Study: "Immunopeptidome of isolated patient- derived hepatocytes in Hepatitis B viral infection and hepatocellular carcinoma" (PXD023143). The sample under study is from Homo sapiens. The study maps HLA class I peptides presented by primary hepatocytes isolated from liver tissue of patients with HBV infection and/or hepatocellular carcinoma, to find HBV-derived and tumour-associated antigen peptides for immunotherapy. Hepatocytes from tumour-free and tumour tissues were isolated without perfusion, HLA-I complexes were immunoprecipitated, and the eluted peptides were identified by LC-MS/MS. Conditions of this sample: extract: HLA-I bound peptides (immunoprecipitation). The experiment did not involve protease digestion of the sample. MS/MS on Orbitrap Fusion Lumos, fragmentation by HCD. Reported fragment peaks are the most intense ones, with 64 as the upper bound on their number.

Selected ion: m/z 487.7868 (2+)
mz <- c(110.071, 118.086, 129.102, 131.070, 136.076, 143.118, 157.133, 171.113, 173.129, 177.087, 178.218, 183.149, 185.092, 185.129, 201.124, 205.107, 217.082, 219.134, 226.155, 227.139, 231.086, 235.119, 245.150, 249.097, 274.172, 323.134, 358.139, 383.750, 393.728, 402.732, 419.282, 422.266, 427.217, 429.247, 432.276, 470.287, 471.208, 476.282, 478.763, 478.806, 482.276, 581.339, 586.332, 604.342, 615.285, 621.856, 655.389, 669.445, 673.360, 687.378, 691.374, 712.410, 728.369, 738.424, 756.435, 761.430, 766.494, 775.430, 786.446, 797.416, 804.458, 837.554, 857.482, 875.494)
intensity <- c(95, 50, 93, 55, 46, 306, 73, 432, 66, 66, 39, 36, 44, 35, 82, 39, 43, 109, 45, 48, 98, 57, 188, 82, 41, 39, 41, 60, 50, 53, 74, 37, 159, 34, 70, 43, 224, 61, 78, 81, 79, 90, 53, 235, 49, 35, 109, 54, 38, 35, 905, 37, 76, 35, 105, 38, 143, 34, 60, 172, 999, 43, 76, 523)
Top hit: VALSQRTTV - 0.99
Elemental formula: C41H75N13O14 | Error: +3.5 ppm | Share of listed intensity explained: 60% | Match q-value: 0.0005 | From protein: Hypoxia-inducible factor 1-alpha (HIF1A, Q16665) | Location: 693-701
Peaks accounted for:
118.086: y1
219.134: y2
476.282: y4
604.342: y5
691.374: y6
804.458: y7
402.732: y7++
875.494: y8
171.113: b2
655.389: b6
756.435: b7
857.482: b8
429.247: b8++
201.124: y2-H2O
586.332: y5-H2O
673.360: y6-H2O
786.446: y7-H2O
393.728: y7-H2O++
738.424: b7-H2O
143.118: a2
157.133: internal AL-CO
185.129: internal AL